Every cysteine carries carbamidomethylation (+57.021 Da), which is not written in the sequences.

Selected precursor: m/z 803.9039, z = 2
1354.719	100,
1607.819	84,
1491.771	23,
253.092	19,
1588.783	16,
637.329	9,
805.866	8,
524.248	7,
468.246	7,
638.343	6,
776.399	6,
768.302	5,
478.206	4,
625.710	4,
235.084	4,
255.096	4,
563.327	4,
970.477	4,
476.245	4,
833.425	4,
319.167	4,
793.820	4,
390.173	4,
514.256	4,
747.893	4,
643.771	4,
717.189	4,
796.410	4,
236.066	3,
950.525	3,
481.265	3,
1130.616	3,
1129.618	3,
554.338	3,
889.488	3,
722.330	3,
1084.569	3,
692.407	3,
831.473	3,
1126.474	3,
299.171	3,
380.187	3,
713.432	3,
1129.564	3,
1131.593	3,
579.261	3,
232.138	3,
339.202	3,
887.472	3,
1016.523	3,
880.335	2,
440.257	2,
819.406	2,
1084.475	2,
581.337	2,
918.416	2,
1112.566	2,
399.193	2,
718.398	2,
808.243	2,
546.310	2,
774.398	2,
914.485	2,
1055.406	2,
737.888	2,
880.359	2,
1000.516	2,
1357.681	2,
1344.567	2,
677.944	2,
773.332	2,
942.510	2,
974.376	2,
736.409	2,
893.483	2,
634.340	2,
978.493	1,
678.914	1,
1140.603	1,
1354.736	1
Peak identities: 232.138 = y2 +GR; 524.248 = y4 +YE; 637.329 = y5 +I; 774.398 = y6 +H; 887.472 = y7 +I; 1016.523 = y8 +E; 1129.618 = y9 +I; 1354.719 = y11 +PQ; 1491.771 = y12 +H; 253.092 = b2 +DH; 478.206 = b4 +PQ; 833.425 = b7 +IEI; 970.477 = b8 +H; 1112.566 = y9-NH3; 737.888 = y12-NH3 2+; 235.084 = b2-H2O; 339.202 = internal PQI; 468.246 = internal PQIE; 1130.616 = y9 isotope
Candidates, best first:
1. DHPQIEIHIYEGR (0.99)
Formula: C71H107N21O22
Calculated mass: 1605.7900 Da
Bond coverage: 9 of 12
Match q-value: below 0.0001
Protein match: Carboxymethylenebutenolidase (CCNA_03874, A0A0H3CEA0)

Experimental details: Organism: Caulobacter vibrioides NA1000. The sample: strain: NA1000; material: whole cells. Enzyme used for proteolysis: trypsin. Measurements were performed with timsTOF Pro as the instrument.